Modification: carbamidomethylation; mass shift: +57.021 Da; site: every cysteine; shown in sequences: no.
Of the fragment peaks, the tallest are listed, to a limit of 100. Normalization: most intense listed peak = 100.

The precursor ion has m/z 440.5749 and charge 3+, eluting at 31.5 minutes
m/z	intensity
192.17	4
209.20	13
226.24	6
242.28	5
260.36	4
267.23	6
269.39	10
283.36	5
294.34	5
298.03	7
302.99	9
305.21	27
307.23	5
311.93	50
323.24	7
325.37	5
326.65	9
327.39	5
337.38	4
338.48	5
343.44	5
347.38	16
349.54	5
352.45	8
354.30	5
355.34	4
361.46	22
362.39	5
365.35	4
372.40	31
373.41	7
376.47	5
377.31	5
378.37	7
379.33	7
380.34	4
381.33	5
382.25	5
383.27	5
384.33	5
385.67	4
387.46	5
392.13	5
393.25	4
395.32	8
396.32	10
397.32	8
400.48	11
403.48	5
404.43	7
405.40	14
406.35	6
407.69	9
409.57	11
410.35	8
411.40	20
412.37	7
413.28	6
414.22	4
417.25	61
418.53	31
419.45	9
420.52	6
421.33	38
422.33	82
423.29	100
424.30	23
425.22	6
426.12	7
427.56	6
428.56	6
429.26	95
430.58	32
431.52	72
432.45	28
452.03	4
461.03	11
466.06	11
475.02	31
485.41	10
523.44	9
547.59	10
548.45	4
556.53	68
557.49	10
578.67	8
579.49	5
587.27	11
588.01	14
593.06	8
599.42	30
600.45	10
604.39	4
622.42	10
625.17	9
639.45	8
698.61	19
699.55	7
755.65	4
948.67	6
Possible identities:
- AEGILDVFQTVK - moderate
Fragment matches:
311.93  y5(2+)
347.38  y3
352.45  y6-H2O(2+)
361.46  y6(2+)
423.29  b8(2+)
587.27  b11(2+)
599.42  b6
600.45  b6 M+1
622.42  y5
625.17  y11(2+)
698.61  b7
699.55  b7 M+1

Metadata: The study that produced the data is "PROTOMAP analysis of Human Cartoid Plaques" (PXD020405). This one is from Homo sapiens. The study compares the proteome of ruptured (ulcerated) regions of human carotid atherosclerotic plaques with stable plaque tissue from the same specimens, using the PROTOMAP approach. Experimental condition: material: carotid atherosclerotic plaque tissue; clinical group: carotid atherosclerosis; method: SDS-PAGE in-gel tryptic digest, label-free LC-MS/MS; fraction: gel band 12. Proteins were cut into peptides with trypsin. The fragments were produced by CID. The fragment scans are low resolution (about ±0.5 m/z).